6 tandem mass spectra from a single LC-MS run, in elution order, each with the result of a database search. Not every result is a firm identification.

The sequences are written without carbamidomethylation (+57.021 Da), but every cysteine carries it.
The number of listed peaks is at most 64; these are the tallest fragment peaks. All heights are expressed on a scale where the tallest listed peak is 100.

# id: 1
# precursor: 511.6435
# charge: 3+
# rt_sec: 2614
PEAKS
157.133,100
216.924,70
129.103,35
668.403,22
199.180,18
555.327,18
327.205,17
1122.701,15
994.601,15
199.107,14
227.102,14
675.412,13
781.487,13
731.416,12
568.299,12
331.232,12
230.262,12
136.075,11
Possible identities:
* AIPEKNVLLSHLAK, probability 90%
PTMs: none | Monoisotopic mass: 1531.9086 Da | Observed mass: 1531.909 Da
Peak labels:
- 129.10: y1-H2O
- 157.13: a2
- 199.11: int(PE-CO)
- 227.10: int(PE)
- 331.23: y3
- 555.33: y5
- 668.40: y6
- 781.49: y7
- 994.60: y9
- 1122.70: y10

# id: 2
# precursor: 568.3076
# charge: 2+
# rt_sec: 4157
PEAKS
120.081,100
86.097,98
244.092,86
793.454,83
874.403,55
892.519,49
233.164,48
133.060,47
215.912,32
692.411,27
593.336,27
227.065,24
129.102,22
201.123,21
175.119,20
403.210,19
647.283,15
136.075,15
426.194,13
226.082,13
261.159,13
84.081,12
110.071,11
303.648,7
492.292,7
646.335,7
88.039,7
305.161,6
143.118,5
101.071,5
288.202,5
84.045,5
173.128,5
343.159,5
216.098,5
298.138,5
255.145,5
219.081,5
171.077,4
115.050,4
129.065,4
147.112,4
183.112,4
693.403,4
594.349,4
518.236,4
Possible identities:
* DQVTVTGIFR, probability 99%
PTMs: none | Monoisotopic mass: 1134.6033 Da | Observed mass: 1134.601 Da
Peak labels:
- 84.05: Q-NH3 immonium
- 86.10: L/I immonium
- 88.04: a1
- 101.07: Q immonium
- 120.08: F immonium
- 173.13: int(VT-CO)
- 175.12: y1
- 183.11: int(VT-H2O)
- 201.12: int(VT)
- 216.10: a2
- 226.08: b2-H2O
- 227.07: b2-NH3
- 233.16: int(IF-CO)
- 244.09: b2
- 261.16: int(IF)
- 305.16: y2-NH3
- 343.16: b3
- 426.19: b4-H2O
- 492.29: y4
- 593.34: y5
- 692.41: y6
- 793.45: y7
- 892.52: y8

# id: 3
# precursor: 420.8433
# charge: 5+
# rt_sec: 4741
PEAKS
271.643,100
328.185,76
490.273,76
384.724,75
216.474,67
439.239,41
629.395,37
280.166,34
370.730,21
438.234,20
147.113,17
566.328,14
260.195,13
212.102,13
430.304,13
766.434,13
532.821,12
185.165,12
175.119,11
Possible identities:
* VEELALLAPLHNKANAAGIR, probability 60%
Observed mass: 2099.180 Da
Peak labels:
- 175.12: y1
- 328.19: y7-NH3^2

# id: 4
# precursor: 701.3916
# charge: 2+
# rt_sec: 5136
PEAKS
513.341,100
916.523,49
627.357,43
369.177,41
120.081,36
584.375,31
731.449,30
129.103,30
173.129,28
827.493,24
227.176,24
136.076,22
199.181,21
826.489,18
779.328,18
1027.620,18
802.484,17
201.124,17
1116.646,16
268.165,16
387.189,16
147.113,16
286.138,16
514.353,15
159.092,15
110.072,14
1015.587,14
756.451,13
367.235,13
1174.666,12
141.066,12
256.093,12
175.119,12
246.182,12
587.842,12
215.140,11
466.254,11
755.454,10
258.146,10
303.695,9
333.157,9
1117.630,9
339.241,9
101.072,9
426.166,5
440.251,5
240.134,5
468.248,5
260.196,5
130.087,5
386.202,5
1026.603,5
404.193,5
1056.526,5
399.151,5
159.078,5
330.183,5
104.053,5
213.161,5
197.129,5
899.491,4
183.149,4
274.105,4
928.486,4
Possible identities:
* DGITVNAFAPGIVK, probability 99%
PTMs: none | Monoisotopic mass: 1400.7664 Da | Observed mass: 1400.769 Da
Peak labels:
- 120.08: F immonium
- 129.10: y1-H2O
- 130.09: y1-NH3
- 147.11: y1
- 173.13: int(TV-CO)
- 197.13: int(IT-H2O)
- 201.12: int(TV)
- 213.16: int(IV)
- 215.14: int(IT)
- 246.18: y2
- 258.15: a3
- 268.17: int(PGI)
- 286.14: b3
- 333.16: int(NAF)
- 367.24: int(PGIV)
- 369.18: b4-H2O
- 386.20: int(TVNA)
- 387.19: b4
- 404.19: int(NAFA)
- 468.25: b5-H2O
- 513.34: y5
- 584.38: y6
- 731.45: y7
- 802.48: y8
- 899.49: y9-NH3
- 916.52: y9
- 1015.59: y10
- 1116.65: y11

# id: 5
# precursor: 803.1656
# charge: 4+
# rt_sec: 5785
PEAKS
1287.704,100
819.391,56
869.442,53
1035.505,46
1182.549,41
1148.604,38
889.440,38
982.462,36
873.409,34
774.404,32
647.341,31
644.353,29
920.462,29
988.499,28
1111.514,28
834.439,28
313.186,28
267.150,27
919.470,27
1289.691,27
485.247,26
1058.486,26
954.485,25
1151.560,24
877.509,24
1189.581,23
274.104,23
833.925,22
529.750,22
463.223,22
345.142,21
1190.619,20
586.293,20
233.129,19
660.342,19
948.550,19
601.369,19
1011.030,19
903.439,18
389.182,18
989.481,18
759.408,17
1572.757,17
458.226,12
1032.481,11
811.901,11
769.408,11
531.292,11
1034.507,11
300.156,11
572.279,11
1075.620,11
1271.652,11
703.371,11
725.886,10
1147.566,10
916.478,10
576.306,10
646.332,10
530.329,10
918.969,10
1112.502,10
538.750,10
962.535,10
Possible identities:
* ASDALGKQM[Oxidation]ASILAVAESYPDLKANQNFLK, probability 99%
PTMs: oxidation on M9 | Monoisotopic mass: 3208.6438 Da | Observed mass: 3208.633 Da
Peak labels:
- 274.10: b3
- 300.16: int(DAL)
- 345.14: b4
- 458.23: b5
- 529.75: b11-H2O^2
- 538.75: b11^2
- 586.29: b12-H2O^2
- 644.35: y11^2
- 725.89: y12^2
- 769.41: y13^2
- 833.93: y14^2
- 834.44: y7
- 869.44: y15^2
- 918.97: y16^2
- 954.49: y17^2
- 962.54: y8
- 989.48: b10
- 1011.03: y18^2
- 1058.49: b11-H2O
- 1075.62: y9
- 1189.58: b12
- 1287.70: y11

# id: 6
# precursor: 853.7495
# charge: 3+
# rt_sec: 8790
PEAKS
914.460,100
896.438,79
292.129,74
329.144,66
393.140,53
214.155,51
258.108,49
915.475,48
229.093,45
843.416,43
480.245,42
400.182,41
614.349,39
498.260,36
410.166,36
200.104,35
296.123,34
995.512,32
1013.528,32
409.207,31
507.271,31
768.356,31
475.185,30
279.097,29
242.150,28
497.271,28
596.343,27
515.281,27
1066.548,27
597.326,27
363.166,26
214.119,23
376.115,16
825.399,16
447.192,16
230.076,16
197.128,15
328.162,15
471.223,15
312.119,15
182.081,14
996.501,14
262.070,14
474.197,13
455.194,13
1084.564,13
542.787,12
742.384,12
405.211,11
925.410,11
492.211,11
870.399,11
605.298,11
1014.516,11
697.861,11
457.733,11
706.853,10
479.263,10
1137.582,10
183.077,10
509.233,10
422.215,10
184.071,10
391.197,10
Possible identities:
* QITTAVGDGAVAAQEAYQYIVNNY, probability 90%
PTMs: none | Monoisotopic mass: 2558.2289 Da | Observed mass: 2558.227 Da
Peak labels:
- 182.08: y1
- 200.10: int(AQ)
- 214.12: int(VN)
- 214.16: a2
- 229.09: int(NN)
- 230.08: int(GDG)
- 242.15: b2
- 258.11: int(QE)
- 279.10: y2-NH3
- 292.13: int(YQ)
- 296.12: y2
- 328.16: int(VNN)
- 329.14: int(AQE)
- 363.17: int(AYQ)
- 393.14: y3-NH3
- 400.18: int(AAQE)
- 405.21: int(QYI)
- 410.17: y3
- 455.19: int(YQY)
- 492.21: y4-NH3
- 497.27: b5-H2O
- 498.26: b5-NH3
- 509.23: y4
- 515.28: b5
- 596.34: b6-H2O
- 597.33: b6-NH3
- 605.30: y5-NH3
- 614.35: b6
- 768.36: y6-NH3
- 825.40: b9-H2O
- 843.42: b9
- 896.44: b10-H2O
- 914.46: b10
- 995.51: b11-H2O
- 996.50: b11-NH3
- 1013.53: b11
- 1066.55: b12-H2O
- 1084.56: b12
- 1137.58: b13-H2O

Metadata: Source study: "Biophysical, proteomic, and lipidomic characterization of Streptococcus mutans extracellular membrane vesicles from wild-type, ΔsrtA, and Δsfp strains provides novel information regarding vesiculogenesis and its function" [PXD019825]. The origin of the sample is Streptococcus mutans serotype C. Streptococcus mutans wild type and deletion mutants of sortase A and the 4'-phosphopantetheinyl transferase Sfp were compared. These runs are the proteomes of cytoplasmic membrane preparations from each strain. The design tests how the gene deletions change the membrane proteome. Sample details: material: cytoplasmic membrane; medium: Terleckyj defined medium; genotype: srtA deletion. Peptides were generated by digestion with trypsin. What were the spectra measured on? Q Exactive HF.